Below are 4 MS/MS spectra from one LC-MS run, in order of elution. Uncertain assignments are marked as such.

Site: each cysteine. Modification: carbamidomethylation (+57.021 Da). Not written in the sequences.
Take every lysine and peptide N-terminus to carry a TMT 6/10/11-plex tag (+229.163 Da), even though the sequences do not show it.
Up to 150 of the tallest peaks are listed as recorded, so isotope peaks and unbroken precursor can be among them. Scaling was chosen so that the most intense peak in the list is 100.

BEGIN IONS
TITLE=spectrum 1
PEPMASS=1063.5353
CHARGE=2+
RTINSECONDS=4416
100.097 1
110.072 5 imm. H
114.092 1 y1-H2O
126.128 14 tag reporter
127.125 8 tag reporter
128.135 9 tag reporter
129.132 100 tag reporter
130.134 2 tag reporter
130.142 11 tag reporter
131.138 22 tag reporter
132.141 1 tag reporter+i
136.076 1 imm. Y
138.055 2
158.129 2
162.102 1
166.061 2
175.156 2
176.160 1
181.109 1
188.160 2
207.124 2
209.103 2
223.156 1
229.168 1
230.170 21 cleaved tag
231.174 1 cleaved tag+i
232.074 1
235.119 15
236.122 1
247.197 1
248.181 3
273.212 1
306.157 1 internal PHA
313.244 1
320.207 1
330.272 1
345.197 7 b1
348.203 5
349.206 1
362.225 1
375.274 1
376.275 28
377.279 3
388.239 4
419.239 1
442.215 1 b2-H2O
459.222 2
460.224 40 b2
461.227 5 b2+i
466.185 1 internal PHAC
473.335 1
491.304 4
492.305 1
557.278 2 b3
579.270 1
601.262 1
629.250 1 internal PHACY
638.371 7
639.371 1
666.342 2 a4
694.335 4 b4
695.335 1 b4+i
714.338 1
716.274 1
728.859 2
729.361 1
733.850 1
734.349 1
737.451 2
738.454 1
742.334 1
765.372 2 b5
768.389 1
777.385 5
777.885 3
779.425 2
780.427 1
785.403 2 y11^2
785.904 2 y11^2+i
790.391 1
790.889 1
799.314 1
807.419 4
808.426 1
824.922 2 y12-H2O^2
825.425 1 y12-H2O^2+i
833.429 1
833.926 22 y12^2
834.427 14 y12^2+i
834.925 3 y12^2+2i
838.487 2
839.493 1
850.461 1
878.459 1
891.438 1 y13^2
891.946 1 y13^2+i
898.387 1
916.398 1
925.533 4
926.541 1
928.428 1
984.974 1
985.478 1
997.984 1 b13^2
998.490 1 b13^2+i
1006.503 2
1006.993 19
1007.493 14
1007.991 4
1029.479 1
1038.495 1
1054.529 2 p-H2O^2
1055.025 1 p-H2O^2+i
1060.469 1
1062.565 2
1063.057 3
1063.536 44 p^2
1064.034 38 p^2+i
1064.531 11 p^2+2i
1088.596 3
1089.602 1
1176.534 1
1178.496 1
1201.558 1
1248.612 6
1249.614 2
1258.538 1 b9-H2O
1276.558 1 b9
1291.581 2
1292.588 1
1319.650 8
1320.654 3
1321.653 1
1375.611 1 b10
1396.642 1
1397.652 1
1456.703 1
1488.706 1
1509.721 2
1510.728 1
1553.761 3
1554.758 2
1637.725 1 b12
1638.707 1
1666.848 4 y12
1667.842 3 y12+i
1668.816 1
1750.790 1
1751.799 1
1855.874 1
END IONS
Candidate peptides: {"DDPHACYSTVFDKL": 0.99}
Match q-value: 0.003 | Protein: Albumin (ALB, P02769)

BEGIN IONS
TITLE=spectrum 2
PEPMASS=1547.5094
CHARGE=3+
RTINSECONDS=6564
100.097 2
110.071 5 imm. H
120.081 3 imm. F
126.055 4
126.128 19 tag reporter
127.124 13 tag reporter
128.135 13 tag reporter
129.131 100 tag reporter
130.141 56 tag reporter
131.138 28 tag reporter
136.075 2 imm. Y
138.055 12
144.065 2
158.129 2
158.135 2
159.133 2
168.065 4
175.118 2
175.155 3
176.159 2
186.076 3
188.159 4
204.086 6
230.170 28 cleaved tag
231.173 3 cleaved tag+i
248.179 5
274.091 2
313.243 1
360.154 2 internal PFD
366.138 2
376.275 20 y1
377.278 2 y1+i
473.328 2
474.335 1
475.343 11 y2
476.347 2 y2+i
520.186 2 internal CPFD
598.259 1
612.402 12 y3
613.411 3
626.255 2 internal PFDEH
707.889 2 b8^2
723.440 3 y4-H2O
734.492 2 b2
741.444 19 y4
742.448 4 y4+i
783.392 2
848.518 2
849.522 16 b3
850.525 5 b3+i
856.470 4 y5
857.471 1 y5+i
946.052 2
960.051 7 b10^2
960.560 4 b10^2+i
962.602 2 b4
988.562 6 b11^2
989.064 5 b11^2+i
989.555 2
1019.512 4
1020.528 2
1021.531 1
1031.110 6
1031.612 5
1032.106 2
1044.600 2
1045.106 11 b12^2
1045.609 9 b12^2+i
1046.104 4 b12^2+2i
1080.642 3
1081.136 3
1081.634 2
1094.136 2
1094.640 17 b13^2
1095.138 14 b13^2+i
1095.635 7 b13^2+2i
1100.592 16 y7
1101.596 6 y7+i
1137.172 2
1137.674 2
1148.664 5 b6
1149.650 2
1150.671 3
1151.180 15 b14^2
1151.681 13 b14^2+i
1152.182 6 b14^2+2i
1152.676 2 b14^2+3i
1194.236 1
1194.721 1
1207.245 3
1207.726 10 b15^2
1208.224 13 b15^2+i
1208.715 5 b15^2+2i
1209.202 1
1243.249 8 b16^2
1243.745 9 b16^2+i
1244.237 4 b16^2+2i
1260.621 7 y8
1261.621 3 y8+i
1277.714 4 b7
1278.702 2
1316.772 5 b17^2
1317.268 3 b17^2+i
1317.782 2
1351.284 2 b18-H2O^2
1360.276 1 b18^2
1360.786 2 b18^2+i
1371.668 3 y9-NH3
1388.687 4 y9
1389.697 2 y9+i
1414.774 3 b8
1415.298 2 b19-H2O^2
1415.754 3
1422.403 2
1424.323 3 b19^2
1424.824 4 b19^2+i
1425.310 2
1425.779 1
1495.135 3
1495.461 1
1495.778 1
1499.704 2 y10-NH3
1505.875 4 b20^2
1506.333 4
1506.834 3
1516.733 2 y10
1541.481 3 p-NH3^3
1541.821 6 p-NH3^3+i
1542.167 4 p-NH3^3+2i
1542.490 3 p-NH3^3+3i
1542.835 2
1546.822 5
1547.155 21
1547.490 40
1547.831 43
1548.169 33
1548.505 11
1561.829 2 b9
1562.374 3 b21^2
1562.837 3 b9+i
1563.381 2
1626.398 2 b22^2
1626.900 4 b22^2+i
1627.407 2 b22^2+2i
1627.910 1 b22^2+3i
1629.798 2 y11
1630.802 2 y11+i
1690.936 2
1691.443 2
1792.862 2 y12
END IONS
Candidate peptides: {"FKDLGEEHFKGLVLIAFSQYLQQCPFDEHVK picked at isotope +1": 0.99}
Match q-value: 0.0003 | Protein: Albumin (ALB, P02769)

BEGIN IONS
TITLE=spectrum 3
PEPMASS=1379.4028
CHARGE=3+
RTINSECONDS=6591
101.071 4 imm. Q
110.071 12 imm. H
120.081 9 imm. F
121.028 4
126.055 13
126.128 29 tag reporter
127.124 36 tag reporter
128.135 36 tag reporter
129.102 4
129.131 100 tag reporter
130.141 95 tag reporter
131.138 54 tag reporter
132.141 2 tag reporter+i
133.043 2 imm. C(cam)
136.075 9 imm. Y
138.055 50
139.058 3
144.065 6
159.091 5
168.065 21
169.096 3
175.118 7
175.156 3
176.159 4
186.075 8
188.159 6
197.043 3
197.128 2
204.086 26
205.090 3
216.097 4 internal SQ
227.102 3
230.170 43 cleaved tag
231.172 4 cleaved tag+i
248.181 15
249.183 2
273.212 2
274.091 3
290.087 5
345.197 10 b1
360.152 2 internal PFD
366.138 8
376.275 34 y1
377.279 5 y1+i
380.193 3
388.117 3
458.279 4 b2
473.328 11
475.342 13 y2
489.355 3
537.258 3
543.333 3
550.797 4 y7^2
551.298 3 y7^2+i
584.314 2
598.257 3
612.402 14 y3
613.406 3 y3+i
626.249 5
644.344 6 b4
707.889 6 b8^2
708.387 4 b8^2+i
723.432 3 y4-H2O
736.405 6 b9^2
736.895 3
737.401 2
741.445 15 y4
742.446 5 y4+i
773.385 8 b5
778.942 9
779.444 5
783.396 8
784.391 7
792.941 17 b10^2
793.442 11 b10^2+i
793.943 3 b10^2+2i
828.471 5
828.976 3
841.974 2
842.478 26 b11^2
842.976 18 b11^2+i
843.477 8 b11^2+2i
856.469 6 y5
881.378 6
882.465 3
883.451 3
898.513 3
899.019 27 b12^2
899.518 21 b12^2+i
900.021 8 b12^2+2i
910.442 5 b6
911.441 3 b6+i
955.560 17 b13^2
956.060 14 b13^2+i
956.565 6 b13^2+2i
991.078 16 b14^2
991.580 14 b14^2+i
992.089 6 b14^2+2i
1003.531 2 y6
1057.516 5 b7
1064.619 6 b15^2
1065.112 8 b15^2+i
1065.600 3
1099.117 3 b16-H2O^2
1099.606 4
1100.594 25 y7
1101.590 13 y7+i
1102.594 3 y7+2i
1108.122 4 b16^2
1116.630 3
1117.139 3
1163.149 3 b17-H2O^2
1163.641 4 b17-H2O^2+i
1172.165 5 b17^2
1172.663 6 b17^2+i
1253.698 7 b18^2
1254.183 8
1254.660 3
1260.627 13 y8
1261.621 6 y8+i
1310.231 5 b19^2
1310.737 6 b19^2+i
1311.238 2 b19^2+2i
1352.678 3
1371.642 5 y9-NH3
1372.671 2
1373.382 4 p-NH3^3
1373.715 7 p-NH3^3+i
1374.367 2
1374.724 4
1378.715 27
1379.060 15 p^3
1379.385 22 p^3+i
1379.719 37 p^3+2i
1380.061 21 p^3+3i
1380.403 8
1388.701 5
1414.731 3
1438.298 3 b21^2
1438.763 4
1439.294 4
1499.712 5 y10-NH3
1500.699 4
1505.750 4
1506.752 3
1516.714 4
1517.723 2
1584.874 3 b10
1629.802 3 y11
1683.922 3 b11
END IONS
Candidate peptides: {"DLGEEHFKGLVLIAFSQYLQQCPFDEHVK picked at isotope +1": 0.99}
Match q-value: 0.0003 | Protein: Albumin (ALB, P02769)

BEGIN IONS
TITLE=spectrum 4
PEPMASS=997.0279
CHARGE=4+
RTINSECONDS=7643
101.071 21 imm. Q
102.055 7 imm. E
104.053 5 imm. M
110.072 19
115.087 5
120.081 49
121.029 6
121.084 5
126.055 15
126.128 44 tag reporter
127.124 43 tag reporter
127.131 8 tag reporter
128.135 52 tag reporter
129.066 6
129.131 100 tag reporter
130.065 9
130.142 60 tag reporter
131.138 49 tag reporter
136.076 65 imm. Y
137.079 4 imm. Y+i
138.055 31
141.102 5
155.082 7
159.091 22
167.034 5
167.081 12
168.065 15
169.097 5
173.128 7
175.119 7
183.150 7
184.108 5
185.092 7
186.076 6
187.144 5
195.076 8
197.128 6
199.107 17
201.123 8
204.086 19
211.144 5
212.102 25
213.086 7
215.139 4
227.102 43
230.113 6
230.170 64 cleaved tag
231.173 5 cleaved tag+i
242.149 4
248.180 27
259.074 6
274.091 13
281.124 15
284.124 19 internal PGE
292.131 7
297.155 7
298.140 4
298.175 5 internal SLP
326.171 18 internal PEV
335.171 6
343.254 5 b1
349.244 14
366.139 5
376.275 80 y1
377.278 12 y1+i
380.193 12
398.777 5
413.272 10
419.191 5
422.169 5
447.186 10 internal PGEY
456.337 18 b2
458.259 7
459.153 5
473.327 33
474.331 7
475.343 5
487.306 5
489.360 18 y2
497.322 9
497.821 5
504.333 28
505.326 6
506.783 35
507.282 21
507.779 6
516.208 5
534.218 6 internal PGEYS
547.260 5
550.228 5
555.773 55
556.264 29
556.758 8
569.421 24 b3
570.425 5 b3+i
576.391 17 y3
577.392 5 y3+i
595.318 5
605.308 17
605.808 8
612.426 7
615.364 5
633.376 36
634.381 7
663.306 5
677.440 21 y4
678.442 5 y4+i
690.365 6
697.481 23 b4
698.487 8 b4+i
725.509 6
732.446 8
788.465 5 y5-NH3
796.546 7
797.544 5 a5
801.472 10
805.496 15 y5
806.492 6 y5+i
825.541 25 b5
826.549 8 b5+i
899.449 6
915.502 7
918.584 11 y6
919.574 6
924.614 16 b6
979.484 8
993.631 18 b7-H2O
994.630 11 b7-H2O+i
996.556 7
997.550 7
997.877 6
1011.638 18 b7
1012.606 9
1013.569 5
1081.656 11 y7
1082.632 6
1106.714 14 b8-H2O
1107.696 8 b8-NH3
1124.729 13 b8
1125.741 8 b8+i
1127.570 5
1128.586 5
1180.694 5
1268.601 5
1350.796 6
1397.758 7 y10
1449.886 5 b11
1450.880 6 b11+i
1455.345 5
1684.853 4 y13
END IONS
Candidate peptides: {"LLLQQVSLPEVPGEYSMSVTGEGCVYLQTSLK picked at isotope +1": 0.70}

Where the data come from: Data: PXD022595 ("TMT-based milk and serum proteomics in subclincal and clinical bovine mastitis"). Source species: Bos taurus. BCA protein assay; 35 µg protein reduced (DTT), alkylated (IAA), acetone-precipitated, trypsin-digested; TMT sixplex labelling with pooled internal standard; DDA LC-MS/MS on Q Exactive. Recorded for this sample: material: serum. Digested with trypsin. The measurements were made on Q Exactive.